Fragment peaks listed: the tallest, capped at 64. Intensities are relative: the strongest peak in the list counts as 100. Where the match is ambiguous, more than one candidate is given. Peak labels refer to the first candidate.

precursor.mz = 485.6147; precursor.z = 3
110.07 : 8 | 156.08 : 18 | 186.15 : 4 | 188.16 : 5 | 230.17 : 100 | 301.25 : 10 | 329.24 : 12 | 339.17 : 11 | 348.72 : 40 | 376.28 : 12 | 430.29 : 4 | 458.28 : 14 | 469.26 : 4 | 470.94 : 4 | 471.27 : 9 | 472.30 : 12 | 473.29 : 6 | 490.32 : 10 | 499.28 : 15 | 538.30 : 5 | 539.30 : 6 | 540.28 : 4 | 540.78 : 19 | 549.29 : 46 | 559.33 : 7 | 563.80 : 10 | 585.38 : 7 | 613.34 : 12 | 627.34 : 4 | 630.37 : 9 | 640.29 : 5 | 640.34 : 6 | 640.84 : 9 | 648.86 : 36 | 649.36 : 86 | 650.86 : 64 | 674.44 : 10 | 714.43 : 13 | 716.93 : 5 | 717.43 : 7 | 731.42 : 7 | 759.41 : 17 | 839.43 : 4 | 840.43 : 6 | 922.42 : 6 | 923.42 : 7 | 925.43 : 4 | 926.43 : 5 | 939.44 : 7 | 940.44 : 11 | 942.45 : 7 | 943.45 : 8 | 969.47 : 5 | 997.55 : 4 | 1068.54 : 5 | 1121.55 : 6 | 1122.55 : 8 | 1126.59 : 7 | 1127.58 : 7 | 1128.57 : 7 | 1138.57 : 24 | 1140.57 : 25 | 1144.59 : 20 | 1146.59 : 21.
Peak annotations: tag ion = 230.17 | a1+ = 301.25 | b1+ = 329.24 | y1+ = 376.28 | a2+ = 430.29 | b2+ = 458.28 | y2-NH3+ = 473.29 | y2+ = 490.32 | y7++ = 499.28 | b3+ = 559.33 | y8++ = 563.80 | b4+ = 630.37 | y4+ = 674.44 | y7+ = 997.55 | y8+ = 1126.59
Putative peptide: (tmt)-VETAEAINK(tmt) + a sodium ion in place of a proton (+21.982 Da) (site open) (prob. 40%)

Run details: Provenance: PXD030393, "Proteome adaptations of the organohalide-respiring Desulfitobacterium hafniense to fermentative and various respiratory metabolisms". Sample source (organism): Desulfitobacterium hafniense DCB-2. Sample conditions: strain: DCB-2; material: cells; extract: OFF-Gel peptide fraction; fraction: 02. Proteolytic enzyme: trypsin. Spectra were recorded on Orbitrap Fusion Lumos using HCD fragmentation.